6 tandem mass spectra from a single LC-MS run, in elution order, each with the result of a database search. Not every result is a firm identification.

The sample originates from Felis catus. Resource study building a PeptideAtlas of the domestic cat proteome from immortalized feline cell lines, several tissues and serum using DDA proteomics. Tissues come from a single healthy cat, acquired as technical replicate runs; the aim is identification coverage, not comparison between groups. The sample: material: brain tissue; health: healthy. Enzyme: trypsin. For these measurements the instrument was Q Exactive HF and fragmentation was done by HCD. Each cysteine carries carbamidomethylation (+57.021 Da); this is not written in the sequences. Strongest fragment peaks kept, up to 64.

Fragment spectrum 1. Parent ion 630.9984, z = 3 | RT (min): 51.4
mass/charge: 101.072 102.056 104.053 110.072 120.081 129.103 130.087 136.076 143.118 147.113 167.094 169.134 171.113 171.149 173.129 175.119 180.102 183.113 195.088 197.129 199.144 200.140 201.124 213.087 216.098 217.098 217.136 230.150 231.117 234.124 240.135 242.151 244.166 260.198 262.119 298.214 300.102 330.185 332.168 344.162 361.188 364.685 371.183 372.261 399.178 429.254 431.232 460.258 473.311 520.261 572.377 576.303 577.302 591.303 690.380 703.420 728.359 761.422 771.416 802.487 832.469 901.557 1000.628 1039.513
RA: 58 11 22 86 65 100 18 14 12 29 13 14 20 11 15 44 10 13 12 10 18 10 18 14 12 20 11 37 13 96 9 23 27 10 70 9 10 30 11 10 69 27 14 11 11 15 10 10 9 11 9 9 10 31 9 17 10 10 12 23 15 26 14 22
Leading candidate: GFGHIGIAVPDVHGACKR [good]
Modified residues: only the fixed ones
Precursor error: +2.7 ppm
Protein's organism: Felis catus
Identified fragments:
175.119: y1 +R
591.303: y5
728.359: y6 +H
364.685: y6++
1039.513: y9 +PDV
520.261: y9++
262.119: b3 +GFG
399.178: b4 +H
234.124: a3
371.183: a4
242.151: int. GIA
110.072: imm. H
120.081: imm. F

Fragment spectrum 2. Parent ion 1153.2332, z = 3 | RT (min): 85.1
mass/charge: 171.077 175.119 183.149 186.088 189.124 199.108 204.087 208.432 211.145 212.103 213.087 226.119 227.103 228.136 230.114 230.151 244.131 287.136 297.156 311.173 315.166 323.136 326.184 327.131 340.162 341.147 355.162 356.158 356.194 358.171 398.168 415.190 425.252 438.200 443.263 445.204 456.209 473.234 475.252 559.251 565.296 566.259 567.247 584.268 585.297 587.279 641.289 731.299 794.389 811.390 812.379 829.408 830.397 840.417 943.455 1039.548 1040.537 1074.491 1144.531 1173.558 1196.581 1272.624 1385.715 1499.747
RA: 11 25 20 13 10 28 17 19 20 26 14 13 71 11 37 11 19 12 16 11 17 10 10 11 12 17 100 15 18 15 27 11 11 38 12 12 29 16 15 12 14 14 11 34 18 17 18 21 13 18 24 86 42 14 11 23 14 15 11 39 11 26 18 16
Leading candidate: VGGTKPAGGDFGEVLNSTANASATSEPLPEQTQGGL [good]
Modified residues: none
Precursor error: +3.8 ppm
Protein's organism: Felis catus
Identified fragments:
189.124: y2 +GL
475.252: y5 +TQG
829.408: y8 +PEQ
1039.548: y10 +PL
315.166: b4
443.263: b5 +K
840.417: b10
1173.558: b13 +FGE
587.279: b13++
1272.624: b14 +V
1385.715: b15 +L
1499.747: b16 +N
228.136: y3-H2O
356.194: y4-H2O
585.297: y6-H2O
811.390: y8-H2O
812.379: y8-NH3
297.156: b4-H2O
425.252: b5-H2O
186.088: int. AGG
212.103: int. ASA-H2O
226.119: int. PAG
230.114: int. ASA
287.136: int. TAN
340.162: int. QTQ-H2O
355.162: int. PEQ
358.171: int. QTQ
398.168: int. PAGGD
456.209: int. PEQT
565.296: int. PLPEQ
584.268: int. PEQTQ
641.289: int. PEQTQG

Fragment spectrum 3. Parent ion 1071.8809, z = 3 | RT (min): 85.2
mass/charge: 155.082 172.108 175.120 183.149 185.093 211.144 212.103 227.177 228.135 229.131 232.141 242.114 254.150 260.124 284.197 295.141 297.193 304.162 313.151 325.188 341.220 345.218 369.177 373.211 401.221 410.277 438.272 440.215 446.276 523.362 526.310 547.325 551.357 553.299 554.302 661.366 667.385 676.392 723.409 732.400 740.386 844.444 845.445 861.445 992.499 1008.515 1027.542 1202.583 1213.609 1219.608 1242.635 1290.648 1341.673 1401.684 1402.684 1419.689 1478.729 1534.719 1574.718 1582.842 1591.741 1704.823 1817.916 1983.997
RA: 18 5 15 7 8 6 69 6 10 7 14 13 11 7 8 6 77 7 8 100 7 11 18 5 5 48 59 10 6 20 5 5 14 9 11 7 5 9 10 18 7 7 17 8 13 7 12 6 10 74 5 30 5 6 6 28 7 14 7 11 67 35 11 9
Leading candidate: LPSQFGTPVFGVPGHTLHQGEPVLGEVEER [good]
Modified residues: none
Precursor error: -1.4 ppm
Protein's organism: Felis catus
Identified fragments:
175.120: y1 +R
304.162: y2 +E
1027.542: y9
1213.609: y11 +GE
1341.673: y12 +Q
1478.729: y13 +H
1983.997: y18
992.499: y18++
211.144: b2 +LP
183.149: a2
Likely interfering peptide: PGGLLLGDEAPNFEANTTIGR, charge 2, m/z 1071.53; its peaks: b2 155.082, b3 212.103, y2 232.141, b4 325.188, b5 438.272, y4 446.276, y5 547.325, b6 551.357, y6 661.366, b8 723.409, y7 732.400, y8 861.445, y9 1008.515, y11 1219.608, y12 1290.648, y13 1419.689, y14 1534.719, y15 1591.741, y16 1704.823, y17 1817.916

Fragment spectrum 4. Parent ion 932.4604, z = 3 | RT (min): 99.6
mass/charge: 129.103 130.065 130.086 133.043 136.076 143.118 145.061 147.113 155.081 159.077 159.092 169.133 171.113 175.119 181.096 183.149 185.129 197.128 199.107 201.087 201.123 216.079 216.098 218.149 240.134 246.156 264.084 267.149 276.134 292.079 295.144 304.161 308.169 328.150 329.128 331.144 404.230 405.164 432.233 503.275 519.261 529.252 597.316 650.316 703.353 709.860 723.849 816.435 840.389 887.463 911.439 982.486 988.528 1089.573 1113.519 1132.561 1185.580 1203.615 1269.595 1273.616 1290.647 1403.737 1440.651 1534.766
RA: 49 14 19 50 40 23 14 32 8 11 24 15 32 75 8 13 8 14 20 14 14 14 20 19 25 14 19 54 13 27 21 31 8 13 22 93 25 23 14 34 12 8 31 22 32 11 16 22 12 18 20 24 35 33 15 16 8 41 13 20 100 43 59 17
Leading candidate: GTSDVLLQAEALAQEHSALSQQVDER [tentative]
Identified fragments:
175.119: y1 +R
304.161: y2 +E
1132.561: y10
159.077: b2 +GT
911.439: b18++
982.486: y18-H2O++
Likely interfering peptide: AVCMLSNTTAIAEAWAR, charge 2, m/z 932.96; its peaks: b2 171.113, y2 246.156, b3 331.144, y3 432.233, y4 503.275, y6 703.353, y7 816.435, y9 988.528, y10 1089.573, y11 1203.615, y12 1290.647, y13 1403.737, y14 1534.766

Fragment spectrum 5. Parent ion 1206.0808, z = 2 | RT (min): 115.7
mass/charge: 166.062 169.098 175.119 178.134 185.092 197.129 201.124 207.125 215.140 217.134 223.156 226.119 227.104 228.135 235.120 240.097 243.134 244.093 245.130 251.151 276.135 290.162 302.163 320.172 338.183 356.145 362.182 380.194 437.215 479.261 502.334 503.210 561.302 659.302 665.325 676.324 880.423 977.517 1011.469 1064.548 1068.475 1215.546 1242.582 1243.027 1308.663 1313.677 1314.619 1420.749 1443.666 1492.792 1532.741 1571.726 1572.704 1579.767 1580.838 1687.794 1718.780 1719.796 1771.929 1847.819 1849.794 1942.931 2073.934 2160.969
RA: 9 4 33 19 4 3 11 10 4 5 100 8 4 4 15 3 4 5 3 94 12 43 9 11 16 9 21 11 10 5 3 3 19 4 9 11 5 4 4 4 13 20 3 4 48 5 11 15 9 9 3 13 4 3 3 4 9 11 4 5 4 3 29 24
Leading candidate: HLSPEEFQEVFGMSVQEFDR [good]
Modified residues: none
Precursor error: +23.7 ppm
Protein's organism: Felis catus
Identified fragments:
175.119: y1 +R
437.215: y3 +FD
880.423: y7
1011.469: y8 +M
1068.475: y9 +G
1215.546: y10 +F
1314.619: y11 +V
1443.666: y12 +E
1571.726: y13 +Q
1718.780: y14 +F
1847.819: y15 +E
2073.934: y17 +PE
2160.969: y18 +S
251.151: b2 +HL
338.183: b3 +S
320.172: b3-H2O
223.156: a2
185.092: int. SP
201.124: int. LS
227.104: int. PE
228.135: int. VQ
276.135: int. FQ
356.145: int. PEE
1719.796: y14 isotope

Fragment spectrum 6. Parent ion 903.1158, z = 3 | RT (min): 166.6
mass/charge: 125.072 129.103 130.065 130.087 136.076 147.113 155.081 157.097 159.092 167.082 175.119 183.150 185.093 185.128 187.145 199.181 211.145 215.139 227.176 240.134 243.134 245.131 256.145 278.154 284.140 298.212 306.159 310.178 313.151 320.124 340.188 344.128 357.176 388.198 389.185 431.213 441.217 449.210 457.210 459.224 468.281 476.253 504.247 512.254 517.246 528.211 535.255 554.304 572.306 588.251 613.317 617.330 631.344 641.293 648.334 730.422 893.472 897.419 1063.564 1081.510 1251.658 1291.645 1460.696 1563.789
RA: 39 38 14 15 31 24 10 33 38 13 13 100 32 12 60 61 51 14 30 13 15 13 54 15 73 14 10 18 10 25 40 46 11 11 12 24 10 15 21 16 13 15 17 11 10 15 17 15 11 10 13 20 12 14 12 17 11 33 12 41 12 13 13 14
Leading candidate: TIPWFVSDTTVHDFNWLIEQMK [good]
Modified residues: none
Precursor error: +3.8 ppm
Protein's organism: Felis catus
Identified fragments:
147.113: y1 +K
278.154: y2 +M
535.255: y4 +EQ
648.334: y5 +I
1460.696: y11
215.139: b2 +TI
129.103: y1-H2O
130.087: y1-NH3
388.198: y3-H2O
389.185: y3-NH3
517.246: y4-H2O
187.145: a2
159.092: imm. W